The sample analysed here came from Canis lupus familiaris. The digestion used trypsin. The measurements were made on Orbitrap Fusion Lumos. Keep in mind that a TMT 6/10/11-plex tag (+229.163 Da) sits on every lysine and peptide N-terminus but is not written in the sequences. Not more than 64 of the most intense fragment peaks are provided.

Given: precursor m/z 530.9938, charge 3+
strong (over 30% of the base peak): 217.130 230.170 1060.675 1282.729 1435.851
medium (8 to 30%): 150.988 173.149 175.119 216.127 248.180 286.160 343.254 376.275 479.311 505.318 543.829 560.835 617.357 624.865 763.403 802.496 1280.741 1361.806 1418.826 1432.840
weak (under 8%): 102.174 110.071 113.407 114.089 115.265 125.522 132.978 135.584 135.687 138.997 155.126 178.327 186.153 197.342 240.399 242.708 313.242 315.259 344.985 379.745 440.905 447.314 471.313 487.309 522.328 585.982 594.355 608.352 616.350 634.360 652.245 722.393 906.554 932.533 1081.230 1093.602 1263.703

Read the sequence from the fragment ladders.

The 3+ precursor ion, m/z 530.9938, has neutral mass 1589.960 Da.

y ladder (C-terminus first), start = water + proton (19.018):
y1 376.275: +357.257 = K(+229.16)
y2 505.318: +129.043 = E
y3 634.360: +129.042 = E
y4 763.403: +129.043 = E
Gap from the last y ion to MH+: 827.56 = an open gap

b ions read from the N-terminal end; the starting point is a proton (1.007):
b1 343.254: +342.247 = L/I with the terminal +229.16
b2 471.313: +128.059 = Q

b 471.313 plus y 763.403 differs from the neutral mass plus two protons by 357.26 = K(+229.16)

We match the spectrum to LQKEEEK, calculated mass 1589.960 Da. The masses do not tell L from I, so that choice is not read from the ladders.

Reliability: 99%
Fragment annotation:
ion	m/z
whole tag	230.170
y1	376.275
y6 2+	624.865
y2	505.318
b1	343.254
y4	763.403
b5 2+	543.829
y5 2+	560.835
b4 2+	479.311
b2	471.313
y3-H2O	616.350
a1	315.259
y3	634.360
y2-H2O	487.309
b6 2+	608.352